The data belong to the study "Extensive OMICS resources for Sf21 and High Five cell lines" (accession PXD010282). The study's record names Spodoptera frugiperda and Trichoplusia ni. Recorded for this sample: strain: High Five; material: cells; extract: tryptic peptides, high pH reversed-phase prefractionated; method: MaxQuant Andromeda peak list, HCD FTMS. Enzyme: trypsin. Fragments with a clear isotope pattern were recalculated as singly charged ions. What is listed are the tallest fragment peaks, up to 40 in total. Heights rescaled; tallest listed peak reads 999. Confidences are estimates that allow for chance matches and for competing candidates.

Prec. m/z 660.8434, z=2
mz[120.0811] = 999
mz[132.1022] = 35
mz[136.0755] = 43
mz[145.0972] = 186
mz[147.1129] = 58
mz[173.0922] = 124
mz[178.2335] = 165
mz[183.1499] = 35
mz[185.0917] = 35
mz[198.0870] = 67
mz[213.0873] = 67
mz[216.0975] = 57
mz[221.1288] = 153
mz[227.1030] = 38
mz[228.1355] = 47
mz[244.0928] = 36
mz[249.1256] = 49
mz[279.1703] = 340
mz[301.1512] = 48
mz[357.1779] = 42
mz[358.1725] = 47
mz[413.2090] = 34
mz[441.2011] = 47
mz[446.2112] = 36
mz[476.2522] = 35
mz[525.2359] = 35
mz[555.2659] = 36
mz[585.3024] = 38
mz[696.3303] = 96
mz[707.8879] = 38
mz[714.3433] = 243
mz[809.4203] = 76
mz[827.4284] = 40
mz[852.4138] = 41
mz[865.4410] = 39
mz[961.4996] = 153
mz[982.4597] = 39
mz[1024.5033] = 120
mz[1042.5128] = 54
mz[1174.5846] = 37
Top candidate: TAQGLNELNTFL
Probability: 0.99
Modifications: none | Elemental formula: C58H93N15O20 | Theoretical neutral mass: 1319.6721 Da | Precursor error: +0.1 ppm | Backbone bonds with an ion: 8 of 11 | From protein: Elongation factor 1-beta' (LOC113507643, A0A7E5WZM8) | Position in protein: 8-19 | Protein's organism: Trichoplusia ni | Precursor neutral mass: 1319.672 Da | Peptide ends: one end was not made by the enzyme | Stretches of unproven order: T1-A2, L5-N6, N9-T10
Peak annotations: {"imm F": 120.0811, "y1": 132.1022, "a2": 145.0972, "b2": 173.0922, "int(NT-H2O)": 198.0870, "int(NT)": 216.0975, "int(TF-CO)": 221.1288, "int(LN)": 228.1355, "int(NE)": 244.0928, "int(TF)": 249.1256, "y2": 279.1703, "b3": 301.1512, "int(LNE)": 357.1779, "b4": 358.1725, "y4-H2O": 476.2522, "b6": 585.3024, "b7-H2O": 696.3303, "b7": 714.3433, "b8-H2O": 809.4203, "b8": 827.4284, "b10-H2O": 1024.5033, "b10": 1042.5128}